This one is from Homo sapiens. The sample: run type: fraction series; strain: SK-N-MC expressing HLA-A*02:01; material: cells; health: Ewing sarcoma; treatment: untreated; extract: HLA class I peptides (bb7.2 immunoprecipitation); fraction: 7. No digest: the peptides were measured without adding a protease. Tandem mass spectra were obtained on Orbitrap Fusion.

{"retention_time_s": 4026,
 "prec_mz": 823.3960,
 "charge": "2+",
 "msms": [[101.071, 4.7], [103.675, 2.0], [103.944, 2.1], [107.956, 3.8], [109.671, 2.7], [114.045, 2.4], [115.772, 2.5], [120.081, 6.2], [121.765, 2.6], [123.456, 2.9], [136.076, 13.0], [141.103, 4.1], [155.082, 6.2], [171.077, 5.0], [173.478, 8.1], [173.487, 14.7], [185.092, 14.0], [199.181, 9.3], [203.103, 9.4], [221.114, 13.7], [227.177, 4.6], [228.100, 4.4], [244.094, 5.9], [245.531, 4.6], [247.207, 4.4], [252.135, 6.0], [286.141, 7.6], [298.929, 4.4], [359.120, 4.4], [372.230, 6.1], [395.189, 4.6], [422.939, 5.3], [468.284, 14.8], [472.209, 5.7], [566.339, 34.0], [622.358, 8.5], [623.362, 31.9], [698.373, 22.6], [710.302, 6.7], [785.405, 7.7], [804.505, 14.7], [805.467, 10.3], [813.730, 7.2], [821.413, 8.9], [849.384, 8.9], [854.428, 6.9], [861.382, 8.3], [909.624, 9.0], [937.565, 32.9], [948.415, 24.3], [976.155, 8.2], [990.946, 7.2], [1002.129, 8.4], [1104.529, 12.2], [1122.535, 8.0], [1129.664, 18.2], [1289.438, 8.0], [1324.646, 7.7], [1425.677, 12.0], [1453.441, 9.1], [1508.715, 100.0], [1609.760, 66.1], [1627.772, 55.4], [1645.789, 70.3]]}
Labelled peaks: 221.11 y2; 861.38 y8; 948.42 y9; 227.18 b2; 698.37 b6; 785.41 b7; 1122.54 b10; 1425.68 b13; 203.10 y2-H2O; 854.43 b8-H2O; 1104.53 b10-H2O; 1508.72 b14-H2O; 199.18 a2; 1645.79 p; 359.12 internal QDD; 101.07 imm Q; 136.08 imm Y
Likeliest peptide: LLQDDISSSYTTTTT
Probability: 0.90
Calculated monoisotopic mass: 1644.7730 Da
Mass error: +2.7 ppm
Matched intensity: 39%
Source protein: Stearoyl-CoA desaturase (SCD, O00767)
Residues: 5-19
Taxon: Homo sapiens